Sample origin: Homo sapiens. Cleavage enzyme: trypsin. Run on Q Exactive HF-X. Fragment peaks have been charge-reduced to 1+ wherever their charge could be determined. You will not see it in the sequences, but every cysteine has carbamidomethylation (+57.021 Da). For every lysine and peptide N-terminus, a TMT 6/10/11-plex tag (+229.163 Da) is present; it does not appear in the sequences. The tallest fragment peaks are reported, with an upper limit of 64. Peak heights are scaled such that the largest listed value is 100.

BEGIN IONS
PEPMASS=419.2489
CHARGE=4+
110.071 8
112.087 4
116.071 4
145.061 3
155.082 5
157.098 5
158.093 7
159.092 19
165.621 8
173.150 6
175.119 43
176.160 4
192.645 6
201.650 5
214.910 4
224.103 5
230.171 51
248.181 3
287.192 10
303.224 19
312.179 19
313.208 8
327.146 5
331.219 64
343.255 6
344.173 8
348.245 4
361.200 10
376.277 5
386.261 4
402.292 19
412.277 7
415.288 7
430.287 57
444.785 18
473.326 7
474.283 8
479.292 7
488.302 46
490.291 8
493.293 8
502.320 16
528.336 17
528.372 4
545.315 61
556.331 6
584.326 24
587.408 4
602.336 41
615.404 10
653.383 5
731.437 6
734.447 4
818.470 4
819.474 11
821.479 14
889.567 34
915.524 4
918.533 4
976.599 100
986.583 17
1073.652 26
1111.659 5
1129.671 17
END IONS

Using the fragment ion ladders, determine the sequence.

With a charge of 4+, the precursor at m/z 419.2489 amounts to 1672.966 Da as a neutral molecule.

y fragments, read from the C-terminus, starting with one water and one proton (19.018):
y1 175.119: +156.101 = R
y2 361.200: +186.081 = W
y3 474.283: +113.083 = L/I
y? 1129.671: +655.388 = a gap (residues unknown)
From the final y ion to the whole peptide (MH+): 544.30 = maybe E + W, after taking off the terminal +229.16; order not shown

The b-ion series, read from the N-terminus, with a start of 1.007 (one proton):
b1 331.219: +330.212 = T with the terminal +229.16
b2 430.287: +99.068 = V
b3 545.315: +115.028 = D
b4 602.336: +57.021 = G

Between the cleavages of b 602.336 and y 474.283, by the precursor mass: 598.36 = a gap (residues unknown)

These singly charged ions give only part of the sequence: TVDG<gap 598.36>LWR. I and L are not distinguished.

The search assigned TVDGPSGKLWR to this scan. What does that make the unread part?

PSGK[TMT6plex] accounts for the 598.36 gap (calc. 598.364).
The peptide's calculated mass is 1672.967 Da.

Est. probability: 0.99
Ion assignments: y_1 +R at 175.119, y_2 +W at 361.200, y_3 +L at 474.283, y_5++ +GK at 444.785, y_6++ +S at 488.302, y_8 +GP at 1129.671, b_1 +T at 331.219, b_2 +V at 430.287, b_3 +D at 545.315, b_4 +G at 602.336, y_1-NH3 at 158.093, y_2-NH3 at 344.173, y_6-H2O++ at 479.292, y_8-H2O at 1111.659, y_8-H2O++ at 556.331, b_2-H2O at 412.277, b_4-H2O at 584.326, a_1 at 303.224, a_2 at 402.292, int(SG) at 145.061, int(GP) at 155.082, int(GK) at 415.288, int(SGK) at 502.320, int(GKL) at 528.372, int(SGKL) at 615.404, imm. R-NH3 at 112.087, imm. W at 159.092, whole tag at 230.171